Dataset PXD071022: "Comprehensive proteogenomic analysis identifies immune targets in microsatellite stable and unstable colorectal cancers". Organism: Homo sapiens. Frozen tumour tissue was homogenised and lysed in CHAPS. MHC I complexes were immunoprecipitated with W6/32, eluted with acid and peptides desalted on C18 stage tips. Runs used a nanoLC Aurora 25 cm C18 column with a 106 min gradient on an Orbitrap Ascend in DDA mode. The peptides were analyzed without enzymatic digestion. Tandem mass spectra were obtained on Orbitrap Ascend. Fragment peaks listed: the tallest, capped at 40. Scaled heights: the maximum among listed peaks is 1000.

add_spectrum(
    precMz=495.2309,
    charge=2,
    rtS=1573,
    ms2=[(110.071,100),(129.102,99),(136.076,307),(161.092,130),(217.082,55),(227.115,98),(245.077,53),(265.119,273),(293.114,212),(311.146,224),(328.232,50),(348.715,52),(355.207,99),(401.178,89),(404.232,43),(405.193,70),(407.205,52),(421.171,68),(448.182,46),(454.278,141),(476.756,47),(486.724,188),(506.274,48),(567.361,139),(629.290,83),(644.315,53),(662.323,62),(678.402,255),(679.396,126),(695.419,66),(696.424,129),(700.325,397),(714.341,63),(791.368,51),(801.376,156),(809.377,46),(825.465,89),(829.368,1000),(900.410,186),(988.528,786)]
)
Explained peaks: 161.092 (y2), 245.077 (b2), 401.178 (b3), 629.290 (b5), 700.325 (b6), 829.368 (b7), 900.410 (b8), 217.082 (a2), 801.376 (a7)
Putative IDs:
  DEREVAEAA | 99%
Modified residues: none
Chemical formula: C39H64N12O18
Precursor mass error: +1.1 ppm
Intensity explained: 34%
Organism: Homo sapiens
Stretches of unproven order: D1-E2, E4-V5
Further peaks fit a co-eluting peptide: YEQIVKAH [z=2] - 227.115 (y2), 293.114 (b2), 355.207 (y3), 421.171 (b3), 454.278 (y4), 567.361 (y5), 695.419 (y6)